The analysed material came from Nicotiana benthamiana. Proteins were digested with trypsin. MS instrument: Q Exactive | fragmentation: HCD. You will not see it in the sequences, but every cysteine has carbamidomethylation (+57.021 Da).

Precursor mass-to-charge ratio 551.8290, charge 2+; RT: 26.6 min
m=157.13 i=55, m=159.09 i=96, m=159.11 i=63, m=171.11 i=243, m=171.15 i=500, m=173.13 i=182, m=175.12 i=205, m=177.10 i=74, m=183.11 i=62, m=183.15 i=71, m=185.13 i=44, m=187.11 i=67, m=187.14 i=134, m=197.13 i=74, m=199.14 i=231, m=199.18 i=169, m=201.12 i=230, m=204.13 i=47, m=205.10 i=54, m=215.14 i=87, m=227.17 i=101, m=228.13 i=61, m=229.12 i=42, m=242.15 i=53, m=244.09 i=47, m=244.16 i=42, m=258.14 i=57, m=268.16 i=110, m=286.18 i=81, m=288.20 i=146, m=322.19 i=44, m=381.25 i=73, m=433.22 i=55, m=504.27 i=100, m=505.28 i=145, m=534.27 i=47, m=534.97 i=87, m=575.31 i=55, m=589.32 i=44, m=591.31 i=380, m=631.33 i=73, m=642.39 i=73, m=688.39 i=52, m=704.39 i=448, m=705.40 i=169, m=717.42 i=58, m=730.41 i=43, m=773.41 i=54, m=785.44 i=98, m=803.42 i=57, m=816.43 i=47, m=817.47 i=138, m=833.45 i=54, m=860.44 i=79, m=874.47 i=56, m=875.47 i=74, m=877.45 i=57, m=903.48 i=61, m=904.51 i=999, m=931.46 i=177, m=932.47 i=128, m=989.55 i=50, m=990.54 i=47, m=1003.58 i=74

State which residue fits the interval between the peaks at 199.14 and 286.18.
A residue mass of 87.03, that of serine (S), matches the observed gap of 87.04.

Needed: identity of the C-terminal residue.
It is arginine (R).

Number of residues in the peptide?
Number of residues: 10.

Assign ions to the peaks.
y1 175.12
y2 288.20
y4 504.27
y5 591.31
y6 704.39
y7 817.47
y8 904.51
y9 1003.58
b2 199.14
b3 286.18
b3-H2O 268.16
b4-H2O 381.25
a2 171.15
internal-VS-CO 159.11
internal-SL-CO 173.13
internal-SL-H2O 183.11
internal-VS 187.11
internal-LI-CO 199.18
internal-SL 201.12
internal-LI 227.17

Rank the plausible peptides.
  VVSLISSEIR | 0.99

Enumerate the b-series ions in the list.
b2 and b3.

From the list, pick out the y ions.
y1, y2, y4, y5, y6, y7, y8 and y9.

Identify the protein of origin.
Calcyclin-binding protein (LOC104233551, A0A1U7X339, Nicotiana sylvestris), residues 25 to 34 (other genes whose proteins hold it: 1).